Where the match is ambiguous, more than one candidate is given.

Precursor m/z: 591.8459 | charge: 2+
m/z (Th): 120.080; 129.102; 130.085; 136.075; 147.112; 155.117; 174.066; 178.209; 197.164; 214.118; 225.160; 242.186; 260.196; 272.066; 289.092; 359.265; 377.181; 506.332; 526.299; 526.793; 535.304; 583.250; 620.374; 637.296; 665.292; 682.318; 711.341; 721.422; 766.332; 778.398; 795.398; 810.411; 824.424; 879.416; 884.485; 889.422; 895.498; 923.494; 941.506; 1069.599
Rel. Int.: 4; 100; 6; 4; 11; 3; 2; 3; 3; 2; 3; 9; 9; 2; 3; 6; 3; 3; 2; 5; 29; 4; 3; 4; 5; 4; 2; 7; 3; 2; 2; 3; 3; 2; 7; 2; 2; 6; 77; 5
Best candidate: IKGYTNFVLK
Estimated confidence: 99%
Modified residues: none
Molecular formula: C57H91N13O14
Explained intensity: 85%
From protein: GDP-L-fucose synthase (fcl, A5FN44)
Neutral mass: 1181.677 Da
Peak labels: 129.102 = y1-H2O; 941.506 = y8; 535.304 = y9²⁺; 147.112 = y1; 242.186 = b2; 260.196 = y2; 721.422 = y6; 884.485 = y7; 359.265 = y3; 130.085 = y1-NH3; 923.494 = b8; 1069.599 = y9; 526.793 = y9-NH3²⁺; 120.080 = imm(F); 136.075 = imm(Y); 506.332 = y4; 824.424 = b7; 225.160 = b2-NH3; 620.374 = y5; 526.299 = y9-H2O²⁺; 895.498 = a8

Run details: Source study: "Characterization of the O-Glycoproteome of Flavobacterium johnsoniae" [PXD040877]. The sample was prepared from Flavobacterium johnsoniae UW101. The sample: strain: UW101; extract: SDS-PAGE gel bands, trypsin digest. Protease used: trypsin. Source instrument: Orbitrap Fusion Lumos.